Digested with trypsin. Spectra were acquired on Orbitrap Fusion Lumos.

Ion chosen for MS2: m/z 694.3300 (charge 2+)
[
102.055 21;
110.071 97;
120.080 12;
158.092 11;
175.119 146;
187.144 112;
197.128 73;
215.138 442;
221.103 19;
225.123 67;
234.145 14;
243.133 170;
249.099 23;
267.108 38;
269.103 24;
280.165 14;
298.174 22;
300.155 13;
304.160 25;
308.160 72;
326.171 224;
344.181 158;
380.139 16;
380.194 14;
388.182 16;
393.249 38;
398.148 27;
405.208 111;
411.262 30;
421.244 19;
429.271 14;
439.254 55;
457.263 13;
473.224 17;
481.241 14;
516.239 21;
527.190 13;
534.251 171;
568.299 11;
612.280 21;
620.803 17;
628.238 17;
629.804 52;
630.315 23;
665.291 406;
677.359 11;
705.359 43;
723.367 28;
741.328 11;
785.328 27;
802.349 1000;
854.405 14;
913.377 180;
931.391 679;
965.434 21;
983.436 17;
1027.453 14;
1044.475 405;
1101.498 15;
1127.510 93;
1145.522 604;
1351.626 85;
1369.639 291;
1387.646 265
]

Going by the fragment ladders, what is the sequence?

The precursor has m/z 694.3300 and charge 2+, which gives a neutral mass of 1386.645 Da.

The y ladder begins at 19.018 (water plus a proton) and is read from the C-terminus:
y1 175.119: +156.101 = R
y2 304.160: +129.041 = E
y3 405.208: +101.048 = T
y4 534.251: +129.043 = E
y5 665.291: +131.040 = M
y6 802.349: +137.058 = H
y7 931.391: +129.042 = E
y8 1044.475: +113.084 = L/I
y9 1145.522: +101.047 = T
Last y ion to MH+: 242.13 = a gap that fits E + L/I, or K + N (order open)

b ions: N-terminus first, starting mass one proton (1.007):
b2 243.133: +242.126 = a gap that fits E + L/I, or K + N (order open)
b3 344.181: +101.048 = T
b4 457.263: +113.082 = L/I
b6 723.367: +266.104 = a gap that fits E + H (order open)
b7 854.405: +131.038 = M

So far the sequence reads [242.126 Da]TLEHMETER, with masses in place of the unread parts. Leu and Ile weigh the same, so both are written L.

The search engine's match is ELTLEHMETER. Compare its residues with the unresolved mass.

242.126 Da is EL, whose residues add up to 242.127.
Calculated mass 1386.645 Da; observed 1386.645 Da.

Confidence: 99%
Labelled peaks:
- y6, 802.35
- y7, 931.39
- y9, 1145.52
- a2, 215.14
- y5, 665.29
- y8, 1044.48
- p, 1387.65
- b3-H2O, 326.17
- y7-H2O, 913.38
- y4, 534.25
- b2, 243.13
- b3, 344.18
- y1, 175.12
- y3, 405.21
- imm. H, 110.07
- y9-H2O, 1127.51
- b2-H2O, 225.12
- b4-H2O, 439.25
- y10 2+, 629.80
- b6-H2O, 705.36
- int. EH, 267.11
- b6, 723.37
- int. EHM, 398.15
- y6-NH3, 785.33
- y2, 304.16
- int. EH-H2O, 249.10
- a1, 102.06
- b8-H2O, 965.43
- y4-H2O, 516.24
- y10-H2O 2+, 620.80
- int. EHM-H2O, 380.14
- y3-NH3, 388.18
- b7, 854.41
- y8-NH3, 1027.45
- int. TLEH, 481.24
- int. LEH, 380.19
- a4, 429.27
- b4, 457.26
- int. EHME, 527.19
- y1-NH3, 158.09
- b5-H2O, 568.30